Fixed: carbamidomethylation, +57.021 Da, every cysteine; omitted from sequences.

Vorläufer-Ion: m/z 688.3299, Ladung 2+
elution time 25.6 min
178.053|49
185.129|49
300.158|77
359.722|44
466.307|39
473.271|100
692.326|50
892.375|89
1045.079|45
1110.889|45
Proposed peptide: LADAICSGDPTGAK
Match probability: 90%
PTMs: only the fixed ones
Formula: C56H94N16O22S
Intensity explained: 54%
Protein's organism: Mycobacterium tuberculosis
Measured neutral mass: 1374.645 Da
Peak annotations:
- b2, 185.129
- b3, 300.158
- y5, 473.271
- y9, 892.375

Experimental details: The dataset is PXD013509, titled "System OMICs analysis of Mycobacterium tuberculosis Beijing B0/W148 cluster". The sample is from Mycobacterium tuberculosis. Experimental condition: material: cells; medium: Middlebrook 7H9 with OADC; extract: whole-cell lysate, in-gel trypsin digest. Protease used: trypsin. For these measurements the instrument was Q Exactive.